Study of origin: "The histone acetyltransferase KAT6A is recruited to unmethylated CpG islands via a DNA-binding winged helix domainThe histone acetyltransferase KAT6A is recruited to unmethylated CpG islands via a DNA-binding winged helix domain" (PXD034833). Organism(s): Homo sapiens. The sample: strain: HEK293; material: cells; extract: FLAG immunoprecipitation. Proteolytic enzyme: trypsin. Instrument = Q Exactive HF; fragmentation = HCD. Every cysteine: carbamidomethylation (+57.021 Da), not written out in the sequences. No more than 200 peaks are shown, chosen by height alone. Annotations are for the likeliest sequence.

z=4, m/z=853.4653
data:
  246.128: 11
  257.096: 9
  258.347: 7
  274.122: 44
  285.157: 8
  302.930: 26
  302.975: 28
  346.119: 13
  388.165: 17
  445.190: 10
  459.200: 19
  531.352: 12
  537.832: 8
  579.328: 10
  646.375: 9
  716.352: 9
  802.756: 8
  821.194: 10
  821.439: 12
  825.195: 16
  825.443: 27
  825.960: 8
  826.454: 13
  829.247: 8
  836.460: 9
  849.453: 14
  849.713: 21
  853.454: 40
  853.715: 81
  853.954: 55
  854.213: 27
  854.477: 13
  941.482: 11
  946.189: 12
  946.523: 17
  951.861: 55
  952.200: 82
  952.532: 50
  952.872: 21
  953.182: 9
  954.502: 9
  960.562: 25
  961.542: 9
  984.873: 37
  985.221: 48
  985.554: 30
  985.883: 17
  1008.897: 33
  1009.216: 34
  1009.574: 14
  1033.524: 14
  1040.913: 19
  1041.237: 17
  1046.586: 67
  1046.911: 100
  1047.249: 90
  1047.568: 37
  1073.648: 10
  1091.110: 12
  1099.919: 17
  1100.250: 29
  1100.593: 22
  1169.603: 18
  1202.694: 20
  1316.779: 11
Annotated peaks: 531.352: y5 | 646.375: y6 +D | 960.562: y9 +SVK | 1073.648: y10 +L | 1202.694: y11 +E | 951.861: y26 3+ | 984.873: y27 3+ +V | 1046.586: y29 3+ +NA | 1099.919: y30 3+ +C | 825.195: y30 4+ | 274.122: b2 +IC | 388.165: b3 +N | 459.200: b4 +A | 1169.603: b21 2+ | 246.128: a2 | 285.157: int(NAV) | 346.119: int(CNA) | 825.443: y30 4+ iso1 | 952.200: y26 3+ iso1 | 952.532: y26 3+ iso2 | 952.872: y26 3+ iso3 | 1046.911: y29 3+ iso1 | 1047.249: y29 3+ iso2 | 1100.250: y30 3+ iso1 | 1100.593: y30 3+ iso2
Assignment: ICNAVSSSHGLDRKTVLEQLELSVKDGTILK 90%
PTMs: only the fixed ones
Molecular formula: C146H252N42O49S
Monoisotopic mass: 3409.8239 Da
Share of listed intensity explained: 51%
Bond coverage: 10 of 30
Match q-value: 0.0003
Protein: Histone acetyltransferase KAT6A (KAT6A, Q92794)
Residues: 32-62